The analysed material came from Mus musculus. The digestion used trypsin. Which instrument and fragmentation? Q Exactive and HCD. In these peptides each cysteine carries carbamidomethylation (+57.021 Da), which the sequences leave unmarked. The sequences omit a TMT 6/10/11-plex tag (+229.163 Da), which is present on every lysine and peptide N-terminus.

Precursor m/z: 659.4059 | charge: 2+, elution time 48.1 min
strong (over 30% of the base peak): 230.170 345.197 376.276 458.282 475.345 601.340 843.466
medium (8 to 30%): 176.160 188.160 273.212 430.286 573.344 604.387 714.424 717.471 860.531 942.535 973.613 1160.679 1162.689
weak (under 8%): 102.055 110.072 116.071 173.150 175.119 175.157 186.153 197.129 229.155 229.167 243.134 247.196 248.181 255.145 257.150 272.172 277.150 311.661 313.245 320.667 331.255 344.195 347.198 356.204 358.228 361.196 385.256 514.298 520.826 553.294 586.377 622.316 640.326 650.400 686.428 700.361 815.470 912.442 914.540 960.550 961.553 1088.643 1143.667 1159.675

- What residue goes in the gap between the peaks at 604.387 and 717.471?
  Gap of 113.084 observed, consistent with residue mass 113.084 for leucine or isoleucine (L/I).

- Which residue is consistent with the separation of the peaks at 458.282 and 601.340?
  The separation is 143.058, consistent with glutamate (E) with methylation at residue mass 143.058.

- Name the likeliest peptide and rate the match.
  DLE[Methyl]LEVK (0.90)

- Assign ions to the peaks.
  y1 +K 376.276, y2 +V 475.345, y3 +E 604.387, y4 +L 717.471, y5 +E[Methyl] 860.531, y6 +L 973.613, b1 +D 345.197, b2 +L 458.282, b3 +E[Methyl] 601.340, b4 +L 714.424, b5 +E 843.466, b6 +V 942.535, y3-H2O 586.377, a2 430.286, a3 573.344, a4 686.428, a5 815.470, a6 914.540, precursor-H2O++ 650.400, internal LE[Methyl]-CO 229.155, internal LE 243.134, internal LE[Methyl] 257.150, imm. E 102.055, cleaved tag 230.170

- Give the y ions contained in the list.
  y1, y2, y3, y4, y5 and y6.

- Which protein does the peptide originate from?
  Nebulin (Neb, A0A571BF58), residues 6773 to 6779; the same sequence is also encoded elsewhere (other genes: 1).